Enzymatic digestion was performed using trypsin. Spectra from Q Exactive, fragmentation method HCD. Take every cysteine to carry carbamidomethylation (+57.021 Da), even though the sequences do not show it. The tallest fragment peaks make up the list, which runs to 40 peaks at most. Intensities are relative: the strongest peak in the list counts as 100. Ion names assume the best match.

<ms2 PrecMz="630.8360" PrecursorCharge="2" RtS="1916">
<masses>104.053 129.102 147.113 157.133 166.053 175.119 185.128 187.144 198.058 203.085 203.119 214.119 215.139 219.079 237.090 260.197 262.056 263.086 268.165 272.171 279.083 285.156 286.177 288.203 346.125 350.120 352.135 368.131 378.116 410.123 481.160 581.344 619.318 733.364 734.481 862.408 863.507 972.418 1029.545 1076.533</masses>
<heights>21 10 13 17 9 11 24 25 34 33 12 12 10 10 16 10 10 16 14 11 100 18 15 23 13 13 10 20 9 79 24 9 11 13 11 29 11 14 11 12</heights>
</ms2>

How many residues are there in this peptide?
11 residues.

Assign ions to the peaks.
y1 +K at 147.113; y2 +L at 260.197; y5 +MNN at 619.318; y6 +N at 733.364; y7 +E at 862.408; y9 +TI at 1076.533; b2 +LA at 185.128; b3 +T at 286.177; y1-H2O at 129.102; b3-H2O at 268.165; a2 at 157.133; Imm-M at 104.053

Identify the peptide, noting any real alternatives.
- LATIENMNNLK	high, 99%

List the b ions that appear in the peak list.
b2 and b3.

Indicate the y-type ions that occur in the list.
y1, y2, y5, y6, y7 and y9.

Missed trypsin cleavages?
None were missed.

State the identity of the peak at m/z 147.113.
The peak at m/z 147.113 is the ion y1, which here means the last residue (K), charge 1+.